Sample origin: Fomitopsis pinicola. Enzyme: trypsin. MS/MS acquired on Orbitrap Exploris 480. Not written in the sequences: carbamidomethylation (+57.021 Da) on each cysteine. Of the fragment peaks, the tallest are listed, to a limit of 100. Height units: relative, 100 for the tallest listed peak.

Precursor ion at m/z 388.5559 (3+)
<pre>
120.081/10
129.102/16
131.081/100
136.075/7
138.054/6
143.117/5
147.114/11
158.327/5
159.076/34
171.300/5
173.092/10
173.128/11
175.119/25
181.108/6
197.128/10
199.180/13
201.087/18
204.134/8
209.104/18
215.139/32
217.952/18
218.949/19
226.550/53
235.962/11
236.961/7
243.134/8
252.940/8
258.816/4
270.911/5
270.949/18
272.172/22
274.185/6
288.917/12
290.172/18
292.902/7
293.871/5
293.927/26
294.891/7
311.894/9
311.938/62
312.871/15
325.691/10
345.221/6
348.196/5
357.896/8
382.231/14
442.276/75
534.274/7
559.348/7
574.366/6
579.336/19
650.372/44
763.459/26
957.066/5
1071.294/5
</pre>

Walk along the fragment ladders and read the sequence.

A neutral mass of 1162.646 Da follows from the precursor at m/z 388.5559 with charge 3+.

The y ions, taken from the C-terminus, build up from water plus a proton (19.018):
y1 175.119: +156.101 = R
y2 274.185: +99.066 = V
y3 345.221: +71.036 = A
y4 442.276: +97.055 = P
y5 579.336: +137.060 = H
y6 650.372: +71.036 = A
y7 763.459: +113.087 = L/I
Last y ion to MH+: 400.19 = a gap that this step does not resolve

Combined: [400.19 Da]LAHPAVR. These steps give only the mass of each gap. Each L may be isoleucine.

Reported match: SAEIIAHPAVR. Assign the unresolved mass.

- SAEI: calculated 400.196, observed 400.19
The whole peptide comes to 1162.646 Da, against 1162.646 measured.

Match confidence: 0.99
Fragment annotation: 175.12 = y1 +R | 274.19 = y2 +V | 345.22 = y3 +A | 442.28 = y4 +P | 579.34 = y5 +H | 290.17 = y5^2 | 650.37 = y6 +A | 325.69 = y6^2 | 763.46 = y7 +I | 382.23 = y7^2 | 159.08 = b2 +SA | 131.08 = a2 | 173.09 = int. AE-CO | 181.11 = int. AH-CO | 201.09 = int. AE | 209.10 = int. AH | 215.14 = int. EI-CO | 243.13 = int. EI